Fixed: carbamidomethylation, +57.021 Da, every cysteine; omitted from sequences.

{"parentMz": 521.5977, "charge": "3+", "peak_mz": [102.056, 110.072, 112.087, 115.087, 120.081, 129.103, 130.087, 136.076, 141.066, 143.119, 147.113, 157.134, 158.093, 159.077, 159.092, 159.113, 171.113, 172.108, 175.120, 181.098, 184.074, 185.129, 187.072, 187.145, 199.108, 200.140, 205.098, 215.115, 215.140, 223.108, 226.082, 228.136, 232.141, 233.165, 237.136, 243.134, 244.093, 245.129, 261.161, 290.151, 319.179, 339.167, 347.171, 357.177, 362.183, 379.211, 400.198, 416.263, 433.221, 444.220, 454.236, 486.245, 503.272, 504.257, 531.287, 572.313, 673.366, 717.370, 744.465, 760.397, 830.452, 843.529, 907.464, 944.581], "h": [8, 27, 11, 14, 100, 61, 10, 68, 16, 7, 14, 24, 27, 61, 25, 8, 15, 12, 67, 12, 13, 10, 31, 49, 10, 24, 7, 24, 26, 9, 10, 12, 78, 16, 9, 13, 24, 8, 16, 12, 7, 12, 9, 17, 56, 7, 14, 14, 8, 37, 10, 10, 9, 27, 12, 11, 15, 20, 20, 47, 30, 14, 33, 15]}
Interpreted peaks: 175.120 y1 +R, 232.141 y2 +G, 347.171 y3 +D, 444.220 y4 +P, 572.313 y5 +K, 673.366 y6 +T, 760.397 y7 +S, 907.464 y8 +F, 454.236 y8²⁺, 187.072 b2 +DA, 158.093 y1-NH3, 215.115 y2-NH3, 159.077 a2, 339.167 internal LEN-H2O, 357.177 internal LEN, 102.056 imm(E), 112.087 imm(R-NH3), 120.081 imm(F)
Top candidate: DALENLFSTKPDGR (99%)
Molecular formula: C67H107N19O24
Error: -1.5 ppm
Share of listed intensity explained: 42%
Backbone bonds with an ion: 9 of 13
From protein: BZIP-type transcription factor (NCU07379, V5IQW8)
Position in protein: 377-390
Stretches of unproven order: D1-A2, L3-L6

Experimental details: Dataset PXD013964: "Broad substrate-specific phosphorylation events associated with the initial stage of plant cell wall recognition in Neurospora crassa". Organism(s): Neurospora crassa. Sample conditions: strain: FGSC 2489; genotype: wild type; medium: Vogel's salts, pre-grown on 2% sucrose; treatment: D-xylose; dose: 2 mM; time: 2 minute. Digestion: trypsin. The mass spectrometer was Q Exactive.